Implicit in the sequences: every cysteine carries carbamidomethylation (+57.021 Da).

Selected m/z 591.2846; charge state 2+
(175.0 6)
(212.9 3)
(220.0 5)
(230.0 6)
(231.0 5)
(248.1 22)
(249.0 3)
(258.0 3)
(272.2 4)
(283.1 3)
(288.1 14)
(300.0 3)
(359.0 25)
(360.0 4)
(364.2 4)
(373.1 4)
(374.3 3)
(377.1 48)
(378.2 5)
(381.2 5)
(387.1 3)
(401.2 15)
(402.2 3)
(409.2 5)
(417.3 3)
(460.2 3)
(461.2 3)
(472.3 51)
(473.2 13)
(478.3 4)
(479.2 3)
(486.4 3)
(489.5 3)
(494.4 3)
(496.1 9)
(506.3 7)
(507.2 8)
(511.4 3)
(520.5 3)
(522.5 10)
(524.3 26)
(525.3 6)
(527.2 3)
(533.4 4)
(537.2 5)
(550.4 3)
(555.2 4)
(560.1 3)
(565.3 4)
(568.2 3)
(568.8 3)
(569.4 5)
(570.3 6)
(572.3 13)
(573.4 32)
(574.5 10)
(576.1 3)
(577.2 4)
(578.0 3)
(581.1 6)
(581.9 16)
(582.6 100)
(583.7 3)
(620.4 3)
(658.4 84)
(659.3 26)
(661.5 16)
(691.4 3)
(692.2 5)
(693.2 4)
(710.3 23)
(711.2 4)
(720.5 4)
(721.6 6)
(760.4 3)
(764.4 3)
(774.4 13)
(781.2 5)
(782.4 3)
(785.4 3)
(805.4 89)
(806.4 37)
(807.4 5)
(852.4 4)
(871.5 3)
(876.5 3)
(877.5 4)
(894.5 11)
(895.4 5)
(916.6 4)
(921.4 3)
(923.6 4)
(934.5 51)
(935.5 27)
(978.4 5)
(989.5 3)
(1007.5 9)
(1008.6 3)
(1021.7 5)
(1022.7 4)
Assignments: {"y2": 288.1, "y3": 401.2, "y4": 472.3, "y6": 658.4, "y7": 805.4, "y8": 934.5, "b2": 248.1, "b3": 377.1, "b4": 524.3, "b6": 710.3, "b7": 781.2, "b9": 1007.5, "y5-H2O": 569.4, "y5-NH3": 570.3, "b2-H2O": 230.0, "b3-H2O": 359.0, "b5-H2O": 577.2, "b6-H2O": 692.2, "b9-H2O": 989.5, "a2": 220.0, "a4": 496.1, "p-H2O^2+": 582.6, "b3-H2O M+1": 360.0, "b3 M+1": 378.2, "y3 M+1": 402.2, "y4 M+1": 473.2, "b4 M+1": 525.3, "y6 M+1": 659.3, "b6 M+1": 711.2, "b7 M+1": 782.4, "y7 M+1": 806.4, "y8 M+1": 935.5, "b9 M+1": 1008.6}
Call: CSEFADALIR, 99%
Mods: only the fixed ones
Chemical formula: C50H80N14O17S
Monoisotopic mass: 1180.5547 Da
Precursor error: -0.0 ppm
Explained intensity: 68%
Cleavages seen: 7 of 9
Protein match: Isocitrate dehydrogenase [NADP] (HNR31_000536, A0A7V9Z4B3)
Protein positions: 411-420
Precursor neutral mass: 1180.555 Da

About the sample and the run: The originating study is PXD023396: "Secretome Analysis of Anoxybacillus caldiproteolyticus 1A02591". The biological material was derived from Thermaerobacillus caldiproteolyticus. The peptides come from proteins digested with trypsin. Instrument = LTQ Orbitrap Elite; fragmentation = CID. The fragment scans are low resolution (about ±0.5 m/z).